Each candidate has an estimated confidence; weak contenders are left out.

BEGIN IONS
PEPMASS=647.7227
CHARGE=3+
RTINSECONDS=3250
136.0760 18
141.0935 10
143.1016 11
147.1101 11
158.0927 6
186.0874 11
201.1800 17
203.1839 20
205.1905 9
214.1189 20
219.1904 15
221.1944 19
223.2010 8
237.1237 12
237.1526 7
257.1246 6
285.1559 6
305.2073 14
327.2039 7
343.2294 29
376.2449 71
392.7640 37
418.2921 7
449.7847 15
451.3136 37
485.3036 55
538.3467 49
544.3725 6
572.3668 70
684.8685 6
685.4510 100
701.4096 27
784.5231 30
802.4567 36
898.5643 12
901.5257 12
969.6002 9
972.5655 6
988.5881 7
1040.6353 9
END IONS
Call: (+304.21)-APVLVNAAVTYSK(+304.21)
Probability correct: 0.99
Calculated mass: 1940.1556 Da | Precursor error: -4.8 ppm | Matched intensity: 63% | Cleavages seen: 11 of 12 | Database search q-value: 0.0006 | Protein: ATP synthase F(0) complex subunit g, mitochondrial (ATP5MG, A0A287A725) | Residues: 12-24 | Measured neutral mass: 1940.146 Da | Order taken from the database: P2-V3
Peak annotations:
b4: 685.4510
b1: 376.2449
b3: 572.3668
y2: 538.3467
y1: 451.3136
y4: 802.4567
b5: 784.5231
y3: 701.4096
internal-VN: 214.1189
immonium Y: 136.0760
y5: 901.5257
b6: 898.5643
internal-NA: 186.0874
b8: 1040.6353
b7: 969.6002
a3: 544.3725
internal-NAA: 257.1246
internal-VNA: 285.1559
internal-NA-CO: 158.0927
y6: 972.5655

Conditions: Organism: Sus scrofa domesticus. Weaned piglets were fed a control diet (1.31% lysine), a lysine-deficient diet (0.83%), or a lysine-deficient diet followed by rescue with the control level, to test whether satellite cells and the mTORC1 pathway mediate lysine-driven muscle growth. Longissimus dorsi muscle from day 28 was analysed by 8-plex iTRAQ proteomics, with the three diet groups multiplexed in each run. The sample: run type: fraction series; strain: Duroc x Landrace x Large White crossbred; material: longissimus dorsi skeletal muscle; multiplexed diets: control (1.31% lysine), lysine deficiency (0.83% lysine), lysine rescue, pooled reference; fraction: 8. The peptides result from digestion with trypsin. Peptides were fragmented with HCD and the spectra were recorded on Orbitrap Fusion.